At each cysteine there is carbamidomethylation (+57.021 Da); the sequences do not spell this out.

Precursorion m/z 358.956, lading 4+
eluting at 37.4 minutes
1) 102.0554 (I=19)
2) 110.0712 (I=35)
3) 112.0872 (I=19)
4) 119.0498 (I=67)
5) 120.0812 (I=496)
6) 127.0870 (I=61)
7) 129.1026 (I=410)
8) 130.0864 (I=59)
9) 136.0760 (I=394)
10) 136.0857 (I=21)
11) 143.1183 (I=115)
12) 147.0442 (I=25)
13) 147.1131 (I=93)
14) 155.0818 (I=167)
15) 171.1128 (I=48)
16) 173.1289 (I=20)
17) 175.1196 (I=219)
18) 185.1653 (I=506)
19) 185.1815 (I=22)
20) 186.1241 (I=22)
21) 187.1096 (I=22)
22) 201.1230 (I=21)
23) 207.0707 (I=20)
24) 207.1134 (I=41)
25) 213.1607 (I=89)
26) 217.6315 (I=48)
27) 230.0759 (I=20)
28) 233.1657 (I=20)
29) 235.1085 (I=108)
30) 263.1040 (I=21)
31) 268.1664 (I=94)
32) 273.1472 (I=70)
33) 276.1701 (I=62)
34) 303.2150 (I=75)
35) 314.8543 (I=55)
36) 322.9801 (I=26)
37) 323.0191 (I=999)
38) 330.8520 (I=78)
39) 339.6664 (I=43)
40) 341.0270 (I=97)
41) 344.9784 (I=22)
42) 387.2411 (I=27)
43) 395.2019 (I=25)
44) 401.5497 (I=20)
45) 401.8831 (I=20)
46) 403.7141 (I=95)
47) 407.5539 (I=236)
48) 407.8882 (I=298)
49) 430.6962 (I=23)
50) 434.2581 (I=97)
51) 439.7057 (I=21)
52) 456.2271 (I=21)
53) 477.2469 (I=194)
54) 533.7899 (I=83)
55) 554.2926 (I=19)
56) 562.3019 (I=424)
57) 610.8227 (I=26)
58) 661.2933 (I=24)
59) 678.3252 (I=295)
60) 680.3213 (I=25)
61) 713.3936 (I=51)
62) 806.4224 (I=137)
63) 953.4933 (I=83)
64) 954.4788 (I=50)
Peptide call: LVPGLFKDEMKR
Estimated confidence: 0.99
Alternatives: none close
PTMs: none
Chemical formula: C65H109N17O17S
Share of listed intensity explained: 58%
Backbone bonds with an ion: 9 of 11
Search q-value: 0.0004
Source protein: Polycomb group RING finger protein 2 (PCGF2, P35227)
Location: 82-93
Protein's organism: Homo sapiens
Order not fixed by the main ion series: L1-V2, D8-E9
Peaks accounted for: imm(E) (102.0554), imm(R-NH3) (112.0872), imm(F) (120.0812), internal PG-CO (127.0870), internal GL-CO (143.1183), internal PG (155.0818), internal GL (171.1128), y1 (175.1196), a2 (185.1653), b2 (213.1607), y3^2+ (217.6315), internal PGL (268.1664), y4-H2O^2+ (273.1472), internal FK (276.1701), y2 (303.2150), y5^2+ (339.6664), y6-NH3^2+ (395.2019), y6^2+ (403.7141), y10^3+ (407.5539), y10^3+ M+1 (407.8882), y3 (434.2581), y7^2+ (477.2469), y8^2+ (533.7899), y9^2+ (562.3019), y10^2+ (610.8227), y5-NH3 (661.2933), y5 (678.3252), y6 (806.4224), y7 (953.4933)

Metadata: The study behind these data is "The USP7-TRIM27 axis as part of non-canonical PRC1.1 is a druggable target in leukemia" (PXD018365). The sample comes from Homo sapiens. Digestion of the proteins employed trypsin. The peptide ions were fragmented by HCD; the mass spectrometer was Q Exactive.